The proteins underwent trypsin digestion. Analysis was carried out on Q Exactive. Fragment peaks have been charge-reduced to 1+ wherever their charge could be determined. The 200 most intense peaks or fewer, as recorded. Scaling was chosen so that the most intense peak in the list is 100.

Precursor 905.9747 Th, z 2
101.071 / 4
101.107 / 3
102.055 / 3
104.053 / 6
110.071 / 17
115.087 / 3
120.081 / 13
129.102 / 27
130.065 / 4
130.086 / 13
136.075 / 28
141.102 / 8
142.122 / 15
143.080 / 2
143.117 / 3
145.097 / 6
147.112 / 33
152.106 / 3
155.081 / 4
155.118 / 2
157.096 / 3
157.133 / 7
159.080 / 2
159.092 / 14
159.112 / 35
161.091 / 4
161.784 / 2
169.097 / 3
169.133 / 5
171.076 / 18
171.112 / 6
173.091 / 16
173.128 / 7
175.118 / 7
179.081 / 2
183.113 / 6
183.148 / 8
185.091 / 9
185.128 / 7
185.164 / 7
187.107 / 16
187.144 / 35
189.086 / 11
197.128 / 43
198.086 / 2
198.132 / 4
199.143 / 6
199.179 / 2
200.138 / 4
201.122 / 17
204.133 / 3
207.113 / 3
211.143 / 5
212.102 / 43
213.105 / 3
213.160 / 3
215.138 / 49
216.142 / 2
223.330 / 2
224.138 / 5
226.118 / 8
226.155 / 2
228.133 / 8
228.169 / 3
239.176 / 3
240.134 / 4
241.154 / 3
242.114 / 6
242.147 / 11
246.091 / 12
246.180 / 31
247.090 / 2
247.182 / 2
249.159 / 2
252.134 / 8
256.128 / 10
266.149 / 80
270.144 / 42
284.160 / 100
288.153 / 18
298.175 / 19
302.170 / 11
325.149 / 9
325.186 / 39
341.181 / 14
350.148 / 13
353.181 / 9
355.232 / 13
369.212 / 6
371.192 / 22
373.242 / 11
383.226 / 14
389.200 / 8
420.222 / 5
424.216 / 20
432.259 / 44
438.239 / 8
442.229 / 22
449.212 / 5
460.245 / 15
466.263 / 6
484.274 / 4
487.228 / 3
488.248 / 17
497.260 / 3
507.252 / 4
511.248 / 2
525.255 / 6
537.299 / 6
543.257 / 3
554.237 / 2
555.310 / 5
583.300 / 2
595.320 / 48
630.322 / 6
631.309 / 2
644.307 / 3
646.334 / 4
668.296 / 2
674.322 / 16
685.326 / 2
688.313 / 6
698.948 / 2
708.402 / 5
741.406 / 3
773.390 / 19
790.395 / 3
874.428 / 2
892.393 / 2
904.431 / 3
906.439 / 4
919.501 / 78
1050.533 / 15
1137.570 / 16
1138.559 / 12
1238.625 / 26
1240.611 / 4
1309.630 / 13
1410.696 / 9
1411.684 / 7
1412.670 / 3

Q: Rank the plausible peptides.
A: ITSVTATSMPNIYWVK, 0.99

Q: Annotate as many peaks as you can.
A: 284.160 b3-H2O | 919.501 y7 | 215.138 b2 | 595.320 y4 | 432.259 y3 | 212.102 internal PN | 197.128 b2-H2O | 270.144 internal TSV-H2O | 325.186 internal PNI | 187.144 a2 | 159.112 internal SV-CO | 147.112 y1 | 246.180 y2 | 136.075 Imm-Y | 129.102 y1-H2O | 1238.625 y10 | 773.390 internal PNIYWV | 171.076 internal TS-H2O | 288.153 internal TSV | 201.122 internal VT | 488.248 internal PNIY | 173.091 internal TA | 674.322 internal PNIYW | 1137.570 y9 | 187.107 internal SV | 1050.533 y8 | 383.226 b4-H2O | 159.092 Imm-W | 350.148 internal YW | 130.086 y1-NH3 | 302.170 b3 | 189.086 internal TS | 1410.696 y12 | 389.200 internal TSVT | 228.133 internal NI | 173.128 internal VT-CO | 104.053 Imm-M | 145.097 internal TA-CO | 183.113 internal VT-H2O | 708.402 y5 | 555.310 b6-H2O | 484.274 b5-H2O | 155.081 internal TA-H2O | 200.138 internal NI-CO | 161.091 internal TS-CO | 198.132 b2-H2O isotope | 790.395 y14-NH3++ | 213.105 internal PN isotope | 169.097 internal SV-H2O | 101.107 Imm-K | 228.169 y2-H2O | 216.142 b2 isotope | 874.428 b9-H2O | 247.182 y2 isotope